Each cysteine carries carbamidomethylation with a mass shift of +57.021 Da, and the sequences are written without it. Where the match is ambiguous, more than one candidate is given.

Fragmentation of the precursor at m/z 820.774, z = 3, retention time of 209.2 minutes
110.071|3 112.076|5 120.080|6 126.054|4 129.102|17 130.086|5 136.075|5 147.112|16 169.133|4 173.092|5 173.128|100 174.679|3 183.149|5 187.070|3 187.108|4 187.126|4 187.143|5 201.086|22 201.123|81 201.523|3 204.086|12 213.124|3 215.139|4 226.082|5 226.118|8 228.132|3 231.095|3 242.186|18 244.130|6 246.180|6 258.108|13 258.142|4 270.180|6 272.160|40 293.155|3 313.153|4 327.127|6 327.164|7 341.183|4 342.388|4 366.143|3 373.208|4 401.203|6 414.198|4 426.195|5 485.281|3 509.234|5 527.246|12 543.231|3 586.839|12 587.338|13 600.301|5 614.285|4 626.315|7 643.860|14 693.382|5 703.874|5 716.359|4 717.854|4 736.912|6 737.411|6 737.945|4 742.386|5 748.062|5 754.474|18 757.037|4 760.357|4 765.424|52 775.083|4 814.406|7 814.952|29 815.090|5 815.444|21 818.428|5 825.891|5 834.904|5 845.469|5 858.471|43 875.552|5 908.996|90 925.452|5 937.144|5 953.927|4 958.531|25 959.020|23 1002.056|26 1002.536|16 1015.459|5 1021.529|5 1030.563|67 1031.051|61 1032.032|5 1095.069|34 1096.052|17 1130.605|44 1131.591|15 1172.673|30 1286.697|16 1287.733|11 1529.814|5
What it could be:
  SLAEGSVTSVGSVNPAENFRVLVK, probability 99%
PTMs: none
Elemental formula: C107H178N30O36
Matched intensity: 65%
Protein: X-ray repair cross-complementing protein 5 (XRCC5, P13010)
Neutral mass: 2459.300 Da
Order taken from the database: S1-L2, S12-V13, P15-E17, N18-L22
Peaks accounted for: 173.128 -> a2, 908.996 -> y17²⁺, 201.123 -> b2, 1030.563 -> y20²⁺, 765.424 -> y14²⁺, 1130.605 -> y22²⁺, 858.471 -> y16²⁺, 272.160 -> b3, 1095.069 -> y21²⁺, 1172.673 -> y10, 814.952 -> y15²⁺, 1002.056 -> y19²⁺, 958.531 -> y18²⁺, 201.086 -> internal AE, 129.102 -> y1-H2O, 147.112 -> y1, 643.860 -> y11²⁺, 258.108 -> internal AEG, 587.338 -> y10²⁺ 13C, 586.839 -> y10²⁺, 527.246 -> b6-H2O, 226.118 -> internal GSV-H2O, 626.315 -> b7-H2O, 120.080 -> immonium F, 737.411 -> y13²⁺ 13C, 736.912 -> y13²⁺, 401.203 -> b4, 246.180 -> y2, 244.130 -> internal GSV, 875.552 -> y7, 173.092 -> internal AE-CO, 815.090 -> precursor-NH3³⁺, 130.086 -> y1-NH3, 373.208 -> a4, 187.108 -> internal SV, 187.070 -> internal EG

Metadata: The sample was obtained from Homo sapiens. The sample: material: colorectal tissue, microdissected cells (FFPE); clinical group: normal mucosa. Fragmentation was carried out by HCD.